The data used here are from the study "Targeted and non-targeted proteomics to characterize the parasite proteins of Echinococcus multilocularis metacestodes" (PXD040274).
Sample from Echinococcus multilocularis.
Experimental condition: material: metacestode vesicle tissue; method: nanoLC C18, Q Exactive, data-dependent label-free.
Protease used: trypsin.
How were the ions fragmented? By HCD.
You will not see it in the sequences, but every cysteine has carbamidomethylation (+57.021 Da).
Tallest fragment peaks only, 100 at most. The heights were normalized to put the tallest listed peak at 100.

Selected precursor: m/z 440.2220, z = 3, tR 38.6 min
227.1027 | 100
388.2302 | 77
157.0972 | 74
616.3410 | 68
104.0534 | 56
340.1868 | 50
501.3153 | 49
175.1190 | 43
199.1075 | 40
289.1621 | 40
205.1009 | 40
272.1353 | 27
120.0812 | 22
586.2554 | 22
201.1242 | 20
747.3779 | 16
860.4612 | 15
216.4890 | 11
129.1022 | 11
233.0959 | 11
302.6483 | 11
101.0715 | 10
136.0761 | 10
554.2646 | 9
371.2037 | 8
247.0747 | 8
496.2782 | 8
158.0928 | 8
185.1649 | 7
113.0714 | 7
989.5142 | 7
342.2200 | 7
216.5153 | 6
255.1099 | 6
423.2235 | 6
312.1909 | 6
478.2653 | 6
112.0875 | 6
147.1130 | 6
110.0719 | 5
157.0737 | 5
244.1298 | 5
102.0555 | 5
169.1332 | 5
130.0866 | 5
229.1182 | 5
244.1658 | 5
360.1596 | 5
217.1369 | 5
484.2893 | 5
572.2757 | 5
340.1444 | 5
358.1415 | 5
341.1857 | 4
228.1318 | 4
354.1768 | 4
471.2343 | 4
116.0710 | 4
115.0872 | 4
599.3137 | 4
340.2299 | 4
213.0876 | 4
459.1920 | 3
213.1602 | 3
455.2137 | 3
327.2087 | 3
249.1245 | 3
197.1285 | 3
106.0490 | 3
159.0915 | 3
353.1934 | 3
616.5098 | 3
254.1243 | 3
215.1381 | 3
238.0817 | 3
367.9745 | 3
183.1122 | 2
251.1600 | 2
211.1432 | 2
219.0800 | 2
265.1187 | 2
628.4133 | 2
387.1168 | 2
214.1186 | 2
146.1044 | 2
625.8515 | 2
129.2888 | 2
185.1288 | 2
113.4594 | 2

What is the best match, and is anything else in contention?
- TMPELMDLVNR	0.99

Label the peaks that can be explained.
immonium E at 102.0555; immonium M at 104.0534; immonium R-NH3 at 112.0875; y1-NH3+ at 158.0928; y1+ at 175.1190; LV-CO internal at 185.1649; PE-CO internal at 199.1075; DL-CO internal at 201.1242; a2+ at 205.1009; LV internal at 213.1602; VN internal at 214.1186; MD-CO internal at 219.0800; PE internal at 227.1027; DL internal at 229.1182; b2+ at 233.0959; MD internal at 247.0747; y4++ at 251.1600; y2-NH3+ at 272.1353; y2+ at 289.1621; PEL internal at 340.1868; MPE internal at 358.1415; LMD internal at 360.1596; y3-NH3+ at 371.2037; y3+ at 388.2302; b4+ at 459.1920; y4-NH3+ at 484.2893; y4+ at 501.3153; b5-H2O+ at 554.2646; b5+ at 572.2757; PELMD internal at 586.2554; y5-NH3+ at 599.3137; y5+ at 616.3410; y6+ at 747.3779; y7+ at 860.4612; y8+ at 989.5142

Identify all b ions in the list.
b2, b4 and b5.

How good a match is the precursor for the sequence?
+1.6 ppm, based on a calculated m/z of 440.2213.

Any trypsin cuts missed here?
No site was missed.

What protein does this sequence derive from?
alpha-L-fucosidase (A0A068Y6A2), residues 203 to 213.